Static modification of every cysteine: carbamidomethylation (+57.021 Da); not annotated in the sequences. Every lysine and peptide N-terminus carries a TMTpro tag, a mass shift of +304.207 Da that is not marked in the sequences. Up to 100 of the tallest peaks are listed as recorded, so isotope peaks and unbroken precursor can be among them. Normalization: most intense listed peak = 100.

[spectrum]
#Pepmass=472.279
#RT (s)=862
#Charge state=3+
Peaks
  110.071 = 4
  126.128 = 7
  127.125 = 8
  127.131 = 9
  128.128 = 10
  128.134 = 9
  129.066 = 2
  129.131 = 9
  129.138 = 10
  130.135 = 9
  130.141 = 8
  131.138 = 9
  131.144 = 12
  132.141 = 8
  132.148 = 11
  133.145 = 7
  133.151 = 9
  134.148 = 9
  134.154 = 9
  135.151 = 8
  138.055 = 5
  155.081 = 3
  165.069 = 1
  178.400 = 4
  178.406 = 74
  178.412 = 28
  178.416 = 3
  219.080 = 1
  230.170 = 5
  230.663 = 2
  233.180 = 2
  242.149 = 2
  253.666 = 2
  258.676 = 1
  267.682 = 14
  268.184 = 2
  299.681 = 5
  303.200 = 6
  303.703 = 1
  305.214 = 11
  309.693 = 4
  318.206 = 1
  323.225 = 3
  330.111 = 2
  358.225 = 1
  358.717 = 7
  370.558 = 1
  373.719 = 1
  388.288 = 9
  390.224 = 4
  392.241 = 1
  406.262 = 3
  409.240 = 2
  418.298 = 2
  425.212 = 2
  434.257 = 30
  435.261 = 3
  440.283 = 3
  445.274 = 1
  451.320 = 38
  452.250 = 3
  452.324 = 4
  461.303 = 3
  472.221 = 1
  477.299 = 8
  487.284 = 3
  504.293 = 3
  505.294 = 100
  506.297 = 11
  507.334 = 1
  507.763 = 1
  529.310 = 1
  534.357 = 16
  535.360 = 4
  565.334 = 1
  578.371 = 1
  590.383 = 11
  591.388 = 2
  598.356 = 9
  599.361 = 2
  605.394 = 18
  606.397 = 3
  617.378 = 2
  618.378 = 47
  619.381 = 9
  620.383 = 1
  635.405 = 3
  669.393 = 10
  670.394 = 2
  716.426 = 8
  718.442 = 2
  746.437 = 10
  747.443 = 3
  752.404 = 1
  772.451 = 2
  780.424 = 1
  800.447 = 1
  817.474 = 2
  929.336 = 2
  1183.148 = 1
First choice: EALQAM[Oxidation]K
Estimated confidence: near certain, 99%
Chemical formula: C49[13C]14H109N11[15N]4O18S; Monoisotopic mass: 1413.8147 Da; Intensity explained: 71%; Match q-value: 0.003; Precursor neutral mass: 1413.815 Da
Peak labels: 126.128 is tag reporter | 127.125 is tag reporter | 127.131 is tag reporter | 128.128 is tag reporter | 128.134 is tag reporter | 129.131 is tag reporter | 129.138 is tag reporter | 130.135 is tag reporter | 130.141 is tag reporter | 131.138 is tag reporter | 131.144 is tag reporter | 132.141 is tag reporter | 132.148 is tag reporter | 133.145 is tag reporter | 133.151 is tag reporter | 134.148 is tag reporter | 134.154 is tag reporter | 135.151 is tag reporter | 219.080 is int(AM[Oxidation]) | 242.149 is int(LQ) | 267.682 is y(2)-CH4SO++ | 268.184 is y(2)-CH4SO++ M+1 | 299.681 is y(2)++ | 305.214 is intact tag | 406.262 is a(1)+ | 434.257 is b(1)+ | 435.261 is b(1)+ M+1 | 451.320 is y(1)+ | 452.324 is y(1)+ M+1 | 477.299 is a(2)+ | 487.284 is b(2)-H2O+ | 505.294 is b(2)+ | 506.297 is b(2)+ M+1 | 534.357 is y(2)-CH4SO+ | 535.360 is y(2)-CH4SO+ M+1 | 590.383 is a(3)+ | 591.388 is a(3)+ M+1 | 598.356 is y(2)+ | 599.361 is y(2)+ M+1 | 605.394 is y(3)-CH4SO+ | 606.397 is y(3)-CH4SO+ M+1 | 618.378 is b(3)+ | 619.381 is b(3)+ M+1 | 620.383 is b(3)+ M+2 | 669.393 is y(3)+ | 670.394 is y(3)+ M+1 | 718.442 is a(4)+ | 746.437 is b(4)+ | 747.443 is b(4)+ M+1 | 780.424 is y(4)-NH3+ | 800.447 is b(5)-NH3+ | 817.474 is b(5)+

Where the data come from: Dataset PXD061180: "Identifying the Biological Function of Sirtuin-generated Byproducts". The material is from Homo sapiens. Experimental condition: strain: HCT116; material: cell lysate; extract: soluble fraction after 48-58 °C heat gradient; multiplexed treatments: water control, O-acetyl-ADP-ribose, ADP-ribose, nicotinamide, NAD, AMP (1 mM each). Enzymatic digestion was performed using trypsin. Spectra from Orbitrap Fusion Lumos, fragmentation method HCD.